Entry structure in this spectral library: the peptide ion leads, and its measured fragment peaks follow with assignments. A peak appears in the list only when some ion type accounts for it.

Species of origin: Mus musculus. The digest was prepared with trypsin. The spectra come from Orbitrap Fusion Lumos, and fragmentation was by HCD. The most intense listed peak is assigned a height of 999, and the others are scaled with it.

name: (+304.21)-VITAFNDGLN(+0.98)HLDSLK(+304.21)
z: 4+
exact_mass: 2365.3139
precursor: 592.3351
mass: [120.0809,404.2831,451.3203,689.4525,618.4154,517.3675,600.4047,766.4642,765.9084,651.3735,879.5483,651.4373,708.8867,671.4418,508.8073,564.4045,757.3978,376.2881,839.4429,110.0714,305.2145,836.5209,566.3151,830.9321,262.1190,366.1775,253.0933,661.4596,1016.6082,756.9017,642.3683,423.1986,699.8813,230.0775,251.1505,858.4479,892.9626,481.2041,1131.6344,866.4512]
y: [999,761,735,735,587,559,516,395,284,276,257,248,204,197,166,159,150,142,124,109,106,89,83,82,81,73,73,62,61,57,56,54,53,53,50,47,42,41,41,39]
ion: ["Imm-F","b1","y1","b4","b3","b2","b3-H2O","y4","y11(2+)","y9(2+)","y5","y3","y10(2+)","b4-H2O","y6(2+)","y2","y11-NH3(2+)","a1","y12(2+)","Imm-H","intact tag","b5","y7(2+)","y12-NH3(2+)","internal-FN","internal-LN(+0.98)H","internal-N(+0.98)H","a4","y6","y11-H2O(2+)","y9-H2O(2+)","internal-GLN(+0.98)H","y10-H2O(2+)","internal-ND","internal-HL","b13(2+)","b14-H2O(2+)","internal-N(+0.98)HLD","y7","y13-NH3(2+)"]
Confidence in the match: very high, 99%

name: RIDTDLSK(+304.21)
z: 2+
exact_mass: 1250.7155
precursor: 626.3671
mass: [601.2947,385.2194,617.8521,651.4368,584.2678,451.3200,867.5120,305.2141,538.3511,801.4135,982.5382,368.1938,617.3593,714.3760,766.4633,270.1926,486.2674,253.1662,242.1967]
y: [999,774,477,383,310,280,270,174,161,105,101,99,93,85,70,65,62,60,47]
ion: ["b5","b3","prec-NH3(2+)","y3","b5-NH3","y1","y5","intact tag","y2","b7","y6","b3-NH3","prec-H2O(2+)","b6","y4","b2","b4","b2-NH3","a2"]
Confidence in the match: very high, 99%

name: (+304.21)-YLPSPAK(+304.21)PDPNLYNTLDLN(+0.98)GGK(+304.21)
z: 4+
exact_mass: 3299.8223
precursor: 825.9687
mass: [683.4243,565.3639,581.3627,680.3914,789.9662,468.2785,789.4646,952.0552,765.4492,908.5030,508.3420,305.2150,451.3204,785.4859,212.1032,793.4750,951.5566,325.1874,537.2679,601.3998,895.0112,424.1836,136.0760,216.0983,1033.5867,813.4830,440.2836,229.1190,662.3820,201.1234,933.5396,213.0874,747.4393,553.3694,379.1618,361.1511,488.2525,700.3293,1033.0848,278.1133,330.1657,1021.5845]
y: [999,885,500,483,387,352,338,180,177,161,155,142,140,139,135,132,120,117,99,94,83,82,75,73,70,65,63,58,54,53,52,50,43,43,42,37,36,34,32,31,31,31]
ion: ["b7(2+)","y3","b2","y4","b9(2+)+i","b1","b9(2+)","b12(2+)+i","b4","y6","y2","intact tag","y1","internal-PSPAK(+304.21)","internal-PN","y5","b12(2+)","internal-PNL","internal-PDPNL","internal-PAK(+304.21)","b11(2+)","internal-PDPN","Imm-Y","internal-NT","b13(2+)+i","internal-PAK(+304.21)PD","a1","internal-LD","y4-H2O","internal-LD-CO","b6","internal-PD","b4-H2O","a2","internal-YNT","internal-YNT-H2O","internal-PNLY","internal-PDPNLY","b13(2+)","internal-YN","internal-TLD","y7"]
Confidence in the match: very high, 99%

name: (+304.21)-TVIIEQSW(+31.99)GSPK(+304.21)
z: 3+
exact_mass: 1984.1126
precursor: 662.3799
mass: [548.3737,618.4156,731.5000,505.3313,860.5427,274.6904,451.3205,692.4275,406.2626,988.6014,240.0981,635.4061,997.5299,590.4211,243.1342,305.2148,363.1302,1075.6367,910.4966,102.0551,306.1089,674.4172,258.1090,703.5056,487.3210,477.3363,101.0711,832.5473,198.0875,979.5190,1057.6251,371.1932,216.0982,554.2922,960.6113,893.4718]
y: [999,828,504,350,322,270,226,165,110,100,90,82,66,58,52,51,47,45,43,38,37,36,35,35,34,30,28,27,24,23,23,21,17,16,16,15]
ion: ["y2","b3","b4","b2","b5","y2(2+)","y1","y4","b1","b6","internal-EQ-H2O","y3","y6","a3","internal-IE","intact tag","internal-SW(+31.99)G","b7","y5","Imm-E","internal-SW(+31.99)","y4-H2O","internal-EQ","a4","b2-H2O","a2","Imm-Q","a5","internal-QS-H2O","y6-H2O","b7-H2O","internal-IEQ","internal-QS","y7-H2O(2+)","a6","y5-NH3"]
Confidence in the match: high, 90%

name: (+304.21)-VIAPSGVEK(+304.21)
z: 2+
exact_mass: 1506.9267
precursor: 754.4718
mass: [920.5383,404.2830,517.3672,588.4048,376.2878,451.3203,991.5750,305.2147,1104.6592,580.3630,736.4531,823.4844,1057.6227,928.5809,679.4310,560.4102,772.4915,902.5252,829.5126,489.3725,341.1823,470.2263,562.3526,973.5690]
y: [999,957,675,640,365,362,351,313,225,198,147,87,81,65,62,59,57,55,54,41,34,32,31,29]
ion: ["y6","b1","b2","b3","a1","y1","y7","intact tag","y8","y2","y4","y5","b8","b7","y3","a3","b5","y6-H2O","b6","a2","internal-PSGV","internal-PSGVE","y2-H2O","y7-H2O"]
Confidence in the match: very high, 99%